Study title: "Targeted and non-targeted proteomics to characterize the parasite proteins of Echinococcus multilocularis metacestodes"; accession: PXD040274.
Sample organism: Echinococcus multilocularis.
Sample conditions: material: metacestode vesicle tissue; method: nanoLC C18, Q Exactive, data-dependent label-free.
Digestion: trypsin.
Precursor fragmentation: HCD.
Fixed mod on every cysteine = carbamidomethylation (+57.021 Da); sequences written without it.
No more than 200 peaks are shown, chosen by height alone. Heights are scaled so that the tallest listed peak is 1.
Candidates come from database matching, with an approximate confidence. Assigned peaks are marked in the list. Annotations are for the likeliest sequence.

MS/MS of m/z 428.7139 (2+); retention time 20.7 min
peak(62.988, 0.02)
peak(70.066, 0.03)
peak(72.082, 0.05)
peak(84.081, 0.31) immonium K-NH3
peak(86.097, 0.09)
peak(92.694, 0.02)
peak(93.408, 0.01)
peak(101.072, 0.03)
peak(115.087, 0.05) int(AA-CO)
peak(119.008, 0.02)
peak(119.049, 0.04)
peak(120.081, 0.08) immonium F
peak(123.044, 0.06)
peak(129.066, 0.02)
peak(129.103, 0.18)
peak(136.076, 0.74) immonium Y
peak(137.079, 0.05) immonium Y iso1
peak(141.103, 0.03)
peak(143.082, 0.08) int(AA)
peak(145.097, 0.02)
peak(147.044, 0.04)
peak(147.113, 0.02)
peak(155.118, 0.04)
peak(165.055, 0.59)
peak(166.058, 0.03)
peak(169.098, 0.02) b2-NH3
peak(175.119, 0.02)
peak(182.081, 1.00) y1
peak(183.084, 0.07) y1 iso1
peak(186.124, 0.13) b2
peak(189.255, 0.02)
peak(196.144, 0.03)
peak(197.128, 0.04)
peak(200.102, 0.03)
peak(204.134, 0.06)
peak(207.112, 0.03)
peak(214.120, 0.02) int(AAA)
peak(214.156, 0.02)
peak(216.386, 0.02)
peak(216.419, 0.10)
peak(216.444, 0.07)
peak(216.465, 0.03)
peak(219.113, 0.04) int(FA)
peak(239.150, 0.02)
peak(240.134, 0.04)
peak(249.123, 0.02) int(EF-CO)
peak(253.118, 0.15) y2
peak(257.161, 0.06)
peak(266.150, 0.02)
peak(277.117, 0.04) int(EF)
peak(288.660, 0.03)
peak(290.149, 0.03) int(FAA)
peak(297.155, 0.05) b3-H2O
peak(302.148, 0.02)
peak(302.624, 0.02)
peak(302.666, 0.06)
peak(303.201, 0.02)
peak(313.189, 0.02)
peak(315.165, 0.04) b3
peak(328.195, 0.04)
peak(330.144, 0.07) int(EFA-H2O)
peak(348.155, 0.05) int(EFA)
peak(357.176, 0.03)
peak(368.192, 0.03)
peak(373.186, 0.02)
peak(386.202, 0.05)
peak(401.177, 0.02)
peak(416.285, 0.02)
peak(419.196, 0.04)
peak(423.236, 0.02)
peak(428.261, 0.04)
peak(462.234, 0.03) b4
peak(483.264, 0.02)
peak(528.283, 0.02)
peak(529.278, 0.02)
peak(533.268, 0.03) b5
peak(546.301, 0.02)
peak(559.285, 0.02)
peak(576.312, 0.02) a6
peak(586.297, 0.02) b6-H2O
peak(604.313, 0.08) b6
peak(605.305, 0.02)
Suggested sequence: GKEFAAAY, probability 99%
Elemental formula: C40H57N9O12; Calculated mass: 855.4127 Da; Precursor mass error: +0.7 ppm; Matched intensity: 56%; Cleavages seen: 6 of 7; From protein: Malate dehydrogenase (EmuJ_001185000, A0A068Y0L2); Protein positions: 331-338; Organism: Echinococcus multilocularis; Neutral mass: 855.413 Da